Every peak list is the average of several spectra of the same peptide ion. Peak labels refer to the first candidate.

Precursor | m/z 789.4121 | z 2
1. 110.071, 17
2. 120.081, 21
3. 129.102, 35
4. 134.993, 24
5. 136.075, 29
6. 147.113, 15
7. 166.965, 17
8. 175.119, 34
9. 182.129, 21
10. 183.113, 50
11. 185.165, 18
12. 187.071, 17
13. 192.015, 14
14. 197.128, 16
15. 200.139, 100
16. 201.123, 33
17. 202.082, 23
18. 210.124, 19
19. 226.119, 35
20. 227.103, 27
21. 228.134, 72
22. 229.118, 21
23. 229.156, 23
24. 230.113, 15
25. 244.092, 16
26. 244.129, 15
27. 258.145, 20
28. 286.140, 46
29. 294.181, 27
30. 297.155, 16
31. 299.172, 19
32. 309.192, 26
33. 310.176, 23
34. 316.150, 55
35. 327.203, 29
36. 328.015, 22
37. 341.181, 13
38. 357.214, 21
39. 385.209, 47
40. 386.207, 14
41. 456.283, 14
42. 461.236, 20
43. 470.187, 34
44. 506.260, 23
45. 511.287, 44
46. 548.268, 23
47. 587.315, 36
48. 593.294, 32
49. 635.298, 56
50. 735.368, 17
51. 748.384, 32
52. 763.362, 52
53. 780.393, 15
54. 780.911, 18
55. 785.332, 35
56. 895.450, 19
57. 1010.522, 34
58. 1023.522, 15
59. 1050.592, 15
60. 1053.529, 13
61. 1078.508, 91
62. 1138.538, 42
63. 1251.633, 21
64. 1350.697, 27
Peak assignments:
* 147.113 = y1
* 461.236 = y4
* 548.268 = y5
* 635.298 = y6
* 748.384 = y7
* 895.450 = y8
* 1138.538 = y10
* 1251.633 = y11
* 1350.697 = y12
* 228.134 = b2
* 327.203 = b3
* 129.102 = y1-H2O
* 258.145 = y2-NH3
* 386.207 = y3-H2O
* 210.124 = b2-H2O
* 309.192 = b3-H2O
* 310.176 = b3-NH3
* 200.139 = a2
* 120.081 = F immonium
Matches: {"QVVIDQFISSGEQK": 0.99}
Modifications: none
Chemical formula: C69H112N18O24
Calculated mass: 1576.8097 Da
Share of listed intensity explained: 33%
Backbone bonds with an ion: 9 of 13
From protein: 2-oxoglutarate dehydrogenase E1 component (sucA, P0AFG3)
Protein's organism: Escherichia coli
Order not fixed by the main ion series: Q1-V2, D5-Q6, G11-Q13

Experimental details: Derived from Escherichia coli. These are HCD spectra.